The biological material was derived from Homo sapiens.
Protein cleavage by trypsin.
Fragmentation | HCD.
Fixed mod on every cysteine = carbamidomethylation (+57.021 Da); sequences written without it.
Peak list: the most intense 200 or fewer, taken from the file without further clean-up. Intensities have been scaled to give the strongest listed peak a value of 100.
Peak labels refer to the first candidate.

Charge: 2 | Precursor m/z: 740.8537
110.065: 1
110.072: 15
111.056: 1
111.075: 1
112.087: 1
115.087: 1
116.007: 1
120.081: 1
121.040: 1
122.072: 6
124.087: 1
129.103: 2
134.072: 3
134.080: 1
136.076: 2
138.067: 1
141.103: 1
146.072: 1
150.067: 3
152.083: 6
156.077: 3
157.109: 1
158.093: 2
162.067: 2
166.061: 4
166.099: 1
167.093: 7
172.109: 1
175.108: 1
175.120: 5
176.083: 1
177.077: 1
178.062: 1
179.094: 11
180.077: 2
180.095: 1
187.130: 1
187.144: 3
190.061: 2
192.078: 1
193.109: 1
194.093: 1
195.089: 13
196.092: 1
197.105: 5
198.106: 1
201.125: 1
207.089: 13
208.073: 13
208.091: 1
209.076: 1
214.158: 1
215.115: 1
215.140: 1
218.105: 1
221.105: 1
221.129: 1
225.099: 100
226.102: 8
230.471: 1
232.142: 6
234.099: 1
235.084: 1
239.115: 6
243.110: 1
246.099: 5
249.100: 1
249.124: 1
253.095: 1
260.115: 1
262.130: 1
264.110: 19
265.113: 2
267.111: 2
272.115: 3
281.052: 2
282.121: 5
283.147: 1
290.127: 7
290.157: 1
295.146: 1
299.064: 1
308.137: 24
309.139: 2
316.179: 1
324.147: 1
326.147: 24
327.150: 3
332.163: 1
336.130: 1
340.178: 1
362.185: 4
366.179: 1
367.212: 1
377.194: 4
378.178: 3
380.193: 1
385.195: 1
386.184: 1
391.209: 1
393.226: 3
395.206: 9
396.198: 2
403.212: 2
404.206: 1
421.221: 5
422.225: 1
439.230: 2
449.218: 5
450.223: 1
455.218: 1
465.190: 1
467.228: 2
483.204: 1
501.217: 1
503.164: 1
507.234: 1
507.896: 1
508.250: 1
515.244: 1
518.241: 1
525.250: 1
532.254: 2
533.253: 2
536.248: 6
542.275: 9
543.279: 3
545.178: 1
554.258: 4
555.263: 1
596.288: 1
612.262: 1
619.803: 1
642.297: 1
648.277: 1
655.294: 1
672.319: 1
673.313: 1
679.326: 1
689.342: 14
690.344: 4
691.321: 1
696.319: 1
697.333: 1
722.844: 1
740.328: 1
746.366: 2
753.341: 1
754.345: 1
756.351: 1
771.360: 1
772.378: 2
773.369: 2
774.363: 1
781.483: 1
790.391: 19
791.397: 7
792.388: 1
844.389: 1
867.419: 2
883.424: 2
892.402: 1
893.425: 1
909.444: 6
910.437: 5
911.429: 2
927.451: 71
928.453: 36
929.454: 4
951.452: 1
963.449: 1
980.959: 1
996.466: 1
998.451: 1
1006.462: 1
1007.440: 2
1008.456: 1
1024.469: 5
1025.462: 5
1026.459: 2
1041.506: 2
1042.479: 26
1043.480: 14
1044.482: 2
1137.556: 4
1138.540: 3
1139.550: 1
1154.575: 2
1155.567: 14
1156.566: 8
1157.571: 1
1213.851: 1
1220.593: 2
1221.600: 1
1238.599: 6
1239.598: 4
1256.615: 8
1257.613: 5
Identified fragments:
Imm-H 110.07
Imm-H 13C 111.08
Imm-R-NH3 112.09
Imm-F 120.08
Imm-Y 136.08
y1-H2O 157.11
y1-NH3 158.09
y1 175.12
internal TL-CO 187.14
a2 197.11
a2 13C 198.11
b2-H2O 207.09
b2-H2O 13C 208.09
y2-NH3 215.12
internal TL 215.14
internal HT-H2O 221.11
internal TF-CO 221.13
b2 225.10
b2 13C 226.10
y2 232.14
internal HT 239.12
internal TF 249.12
internal N(+0.98)H 253.10
internal FF 295.15
b3-H2O 308.14
b3-H2O 13C 309.14
b3 326.15
b3 13C 327.15
internal LN(+0.98)H 366.18
y3-H2O 377.19
y3-NH3 378.18
internal HTF 386.18
y3 395.21
b4-H2O 421.22
b4-H2O 13C 422.23
b4 439.23
internal HTLN(+0.98) 467.23
y4-NH3 525.25
internal HTFF 533.25
b5-H2O 536.25
y4 542.28
y4 13C 543.28
b5 554.26
b5 13C 555.26
y10-H2O(2+) 619.80
y5-NH3 672.32
b6-H2O 673.31
y5 689.34
y5 13C 690.34
b6 691.32
y11(2+) 697.33
y6-H2O 772.38
y6-NH3 773.37
y6 790.39
y6 13C 791.40
y7-H2O 909.44
y7 927.45
y7 13C 928.45
y7 13C2 929.45
y8-H2O 1024.47
y8-NH3 1025.46
y8-NH3 13C 1026.46
y8 1042.48
y8 13C 1043.48
y8 13C2 1044.48
y9-H2O 1137.56
y9-NH3 1138.54
y9-NH3 13C 1139.55
y9 1155.57
y9 13C 1156.57
y9 13C2 1157.57
y10-H2O 1238.60
y10-H2O 13C 1239.60
y10 1256.62
y10 13C 1257.61
ID: SHTLN(+0.98)HTFFYGR
Assignment confidence: secure
Formula: C68H93N19O19 | Monoisotopic mass: 1479.6895 Da | Protein: Zinc finger FYVE domain-containing protein 1 (ZFYVE1, Q9HBF4) | Location: 194-205 | Species: Homo sapiens | Order not shown by the fragments: none